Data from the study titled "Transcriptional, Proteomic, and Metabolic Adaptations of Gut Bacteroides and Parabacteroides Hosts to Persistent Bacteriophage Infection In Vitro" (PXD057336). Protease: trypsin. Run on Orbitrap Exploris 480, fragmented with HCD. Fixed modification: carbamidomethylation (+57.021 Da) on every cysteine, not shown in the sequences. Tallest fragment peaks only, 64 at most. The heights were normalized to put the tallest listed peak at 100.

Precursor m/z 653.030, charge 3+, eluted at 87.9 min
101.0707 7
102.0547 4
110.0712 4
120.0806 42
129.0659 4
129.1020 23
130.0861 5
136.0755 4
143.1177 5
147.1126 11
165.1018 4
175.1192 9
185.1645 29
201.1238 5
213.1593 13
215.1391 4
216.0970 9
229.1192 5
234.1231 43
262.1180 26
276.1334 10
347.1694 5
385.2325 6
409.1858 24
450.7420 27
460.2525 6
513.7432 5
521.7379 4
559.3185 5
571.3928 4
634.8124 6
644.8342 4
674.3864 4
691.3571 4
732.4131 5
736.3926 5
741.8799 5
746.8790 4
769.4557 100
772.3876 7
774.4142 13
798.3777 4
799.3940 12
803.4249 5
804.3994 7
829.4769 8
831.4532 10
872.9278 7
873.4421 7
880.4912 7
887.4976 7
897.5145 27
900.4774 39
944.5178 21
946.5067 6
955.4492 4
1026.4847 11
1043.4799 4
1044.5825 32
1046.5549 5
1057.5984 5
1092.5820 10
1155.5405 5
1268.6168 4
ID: FGGKLEAAIGIPEEELRK
Match confidence: very likely, 90%
Could also be: none close
Backbone bonds with an ion: 8 of 17
Precursor neutral mass: 1956.068 Da
Order taken from the database: F1-G3, K4-A8, E14-R17
Interpreted peaks: E immonium 102.0547; F immonium 120.0806; y1-H2O 129.1020; y1-NH3 130.0861; y1 147.1126; a3 234.1231; b3 262.1180; y7^2 450.7420; y5 674.3864; b8 774.4142; y6 803.4249; b9 887.4976; y7 900.4774; b10 944.5178; b11 1057.5984